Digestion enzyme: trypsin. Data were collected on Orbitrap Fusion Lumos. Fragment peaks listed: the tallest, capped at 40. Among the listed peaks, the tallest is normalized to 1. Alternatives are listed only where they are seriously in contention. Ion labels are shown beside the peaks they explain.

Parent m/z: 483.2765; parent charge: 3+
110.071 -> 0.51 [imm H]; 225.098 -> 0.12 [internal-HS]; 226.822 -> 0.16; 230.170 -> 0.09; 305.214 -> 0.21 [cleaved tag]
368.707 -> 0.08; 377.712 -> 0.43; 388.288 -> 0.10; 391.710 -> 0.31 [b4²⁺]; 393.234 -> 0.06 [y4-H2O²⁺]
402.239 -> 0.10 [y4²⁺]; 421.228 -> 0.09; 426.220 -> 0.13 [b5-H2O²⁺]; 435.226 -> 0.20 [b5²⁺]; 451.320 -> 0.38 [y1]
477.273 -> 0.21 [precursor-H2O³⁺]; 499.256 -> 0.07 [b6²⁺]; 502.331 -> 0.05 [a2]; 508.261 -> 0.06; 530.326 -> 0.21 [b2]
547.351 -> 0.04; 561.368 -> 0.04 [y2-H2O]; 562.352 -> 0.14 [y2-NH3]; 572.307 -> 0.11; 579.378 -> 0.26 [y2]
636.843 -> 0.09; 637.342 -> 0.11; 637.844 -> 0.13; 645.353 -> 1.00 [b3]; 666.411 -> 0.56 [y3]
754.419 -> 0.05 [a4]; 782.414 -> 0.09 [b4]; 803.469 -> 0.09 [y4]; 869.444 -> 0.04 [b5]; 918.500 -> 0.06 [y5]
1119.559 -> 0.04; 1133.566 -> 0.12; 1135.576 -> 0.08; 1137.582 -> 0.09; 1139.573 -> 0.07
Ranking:
1. [TMTpro]-PQDHSQK[TMTpro] (0.99)
PTMs: a TMTpro tag on the N-terminus and a TMTpro tag on K7 | Calculated mass: 1446.8076 Da | Mass error: +0.0 ppm | Bond coverage: 5 of 6 | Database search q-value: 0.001 | Precursor neutral mass: 1446.808 Da | Order not fixed by the main ion series: P1-Q2